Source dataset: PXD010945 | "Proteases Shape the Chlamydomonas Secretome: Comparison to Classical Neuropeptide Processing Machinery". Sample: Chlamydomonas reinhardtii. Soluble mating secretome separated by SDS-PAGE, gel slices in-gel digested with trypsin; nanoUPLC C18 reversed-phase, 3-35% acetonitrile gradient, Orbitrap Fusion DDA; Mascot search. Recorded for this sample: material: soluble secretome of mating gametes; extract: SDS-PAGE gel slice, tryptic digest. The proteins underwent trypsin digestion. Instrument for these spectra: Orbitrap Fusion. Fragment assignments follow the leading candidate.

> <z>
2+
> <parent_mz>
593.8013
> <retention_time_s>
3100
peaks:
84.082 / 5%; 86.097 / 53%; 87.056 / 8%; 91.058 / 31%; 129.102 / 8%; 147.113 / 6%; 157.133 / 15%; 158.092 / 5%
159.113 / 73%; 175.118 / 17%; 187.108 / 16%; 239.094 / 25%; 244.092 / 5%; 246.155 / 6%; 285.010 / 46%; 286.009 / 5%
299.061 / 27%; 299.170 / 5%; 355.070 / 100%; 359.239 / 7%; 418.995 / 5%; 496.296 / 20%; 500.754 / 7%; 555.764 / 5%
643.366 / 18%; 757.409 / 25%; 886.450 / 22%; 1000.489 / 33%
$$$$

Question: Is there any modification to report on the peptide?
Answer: The answer is no.

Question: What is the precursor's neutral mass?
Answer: Applying (m/z − 1.00728) × 2 yields 1185.588 Da.

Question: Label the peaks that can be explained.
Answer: [(175.118, "y1"), (246.155, "y2"), (359.239, "y3"), (496.296, "y4"), (643.366, "y5"), (757.409, "y6"), (886.450, "y7"), (1000.489, "y8"), (500.754, "y8^2+"), (187.108, "b2"), (158.092, "y1-NH3"), (159.113, "a2"), (244.092, "internal NE"), (86.097, "imm L/I"), (87.056, "imm N")]

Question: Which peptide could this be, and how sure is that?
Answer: {"SVNENFHIAR": "99%"}

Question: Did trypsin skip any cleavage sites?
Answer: Zero missed sites.